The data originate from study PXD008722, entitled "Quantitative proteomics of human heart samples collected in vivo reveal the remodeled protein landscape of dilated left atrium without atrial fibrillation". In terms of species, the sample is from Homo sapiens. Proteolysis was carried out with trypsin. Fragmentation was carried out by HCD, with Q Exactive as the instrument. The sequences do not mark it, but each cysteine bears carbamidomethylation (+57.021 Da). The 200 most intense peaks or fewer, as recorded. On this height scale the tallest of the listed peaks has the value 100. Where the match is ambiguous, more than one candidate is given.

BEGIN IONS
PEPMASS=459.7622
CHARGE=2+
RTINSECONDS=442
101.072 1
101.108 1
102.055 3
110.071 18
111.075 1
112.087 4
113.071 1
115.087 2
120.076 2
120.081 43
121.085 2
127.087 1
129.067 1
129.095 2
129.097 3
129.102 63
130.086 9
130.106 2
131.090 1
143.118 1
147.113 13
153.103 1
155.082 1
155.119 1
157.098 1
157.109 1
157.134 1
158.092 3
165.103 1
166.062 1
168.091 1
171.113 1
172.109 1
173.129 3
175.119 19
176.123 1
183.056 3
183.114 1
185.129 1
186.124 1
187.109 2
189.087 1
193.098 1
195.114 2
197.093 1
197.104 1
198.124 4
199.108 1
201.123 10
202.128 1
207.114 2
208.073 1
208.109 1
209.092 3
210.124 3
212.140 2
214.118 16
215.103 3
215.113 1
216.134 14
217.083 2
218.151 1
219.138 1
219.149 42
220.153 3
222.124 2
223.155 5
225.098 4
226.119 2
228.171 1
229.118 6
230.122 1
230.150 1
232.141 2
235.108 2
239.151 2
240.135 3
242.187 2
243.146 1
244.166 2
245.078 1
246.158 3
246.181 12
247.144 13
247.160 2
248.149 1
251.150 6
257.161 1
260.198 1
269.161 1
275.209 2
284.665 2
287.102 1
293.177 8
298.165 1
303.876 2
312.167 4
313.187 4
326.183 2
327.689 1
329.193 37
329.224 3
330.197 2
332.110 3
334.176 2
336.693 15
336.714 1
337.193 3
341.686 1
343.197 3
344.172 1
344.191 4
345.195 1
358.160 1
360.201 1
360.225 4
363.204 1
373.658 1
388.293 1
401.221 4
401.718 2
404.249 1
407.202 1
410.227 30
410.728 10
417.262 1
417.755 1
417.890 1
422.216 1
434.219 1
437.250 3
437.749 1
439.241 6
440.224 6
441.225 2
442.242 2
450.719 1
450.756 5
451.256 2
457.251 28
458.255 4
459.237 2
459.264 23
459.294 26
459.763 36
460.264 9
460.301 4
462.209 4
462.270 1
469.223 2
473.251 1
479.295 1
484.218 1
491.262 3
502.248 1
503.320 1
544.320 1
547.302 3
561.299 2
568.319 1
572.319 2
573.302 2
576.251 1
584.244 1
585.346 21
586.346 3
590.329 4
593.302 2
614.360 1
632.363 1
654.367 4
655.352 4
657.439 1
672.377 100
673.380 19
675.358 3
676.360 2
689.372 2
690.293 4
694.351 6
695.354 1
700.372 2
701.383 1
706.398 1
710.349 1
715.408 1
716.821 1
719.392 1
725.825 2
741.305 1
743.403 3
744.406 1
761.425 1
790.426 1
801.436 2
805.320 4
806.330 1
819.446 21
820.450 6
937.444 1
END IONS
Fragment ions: 101.072 imm Q, 101.108 imm K, 112.087 imm R-NH3, 120.081 imm F, 121.085 imm F isotope, 127.087 internal PG-CO, 155.082 internal PG, 157.109 y1-H2O+, 158.092 y1-NH3+, 175.119 y1+, 176.123 y1+ isotope, 198.124 internal QP-CO, 207.114 internal FS-CO, 215.113 y2-NH3+, 216.134 internal SK, 219.149 a2+, 220.153 a2+ isotope, 226.119 internal QP, 232.141 y2+, 235.108 internal FS, 247.144 b2+, 248.149 b2+ isotope, 257.161 internal KQ, 284.665 y5-NH3++, 293.177 y5++, 312.167 y3-NH3+, 327.689 y6-H2O++, 329.193 y3+, 330.197 y3+ isotope, 334.176 b3+, 336.693 y6++, 337.193 y6++ isotope, 344.191 b6++, 363.204 internal FSK, 401.221 y7-H2O++, 410.227 y7++, 410.728 y7++ isotope, 439.241 y4-H2O+, 440.224 y4-NH3+, 441.225 y4-NH3+ isotope, 450.756 precursor-H2O++, 451.256 precursor-H2O++ isotope, 457.251 y4+, 458.255 y4+ isotope, 459.763 precursor++, 460.264 precursor++ isotope, 462.270 b4+, 491.262 internal FSKQ, 568.319 y5-NH3+, 572.319 b5-H2O+, 573.302 b5-NH3+, 585.346 y5+, 586.346 y5+ isotope, 590.329 b5+, 654.367 y6-H2O+, 655.352 y6-NH3+, 672.377 y6+, 673.380 y6+ isotope, 801.436 y7-H2O+, 819.446 y7+, 820.450 y7+ isotope
Top candidate: VFSKQPGR
Est. probability: 99%
Error: +1.7 ppm | Bonds covered: 7 of 7 | Protein match: Signal recognition particle subunit SRP54 (SRP54, P61011) | Residues: 395-402 | Taxon: Homo sapiens | Stretches of unproven order: none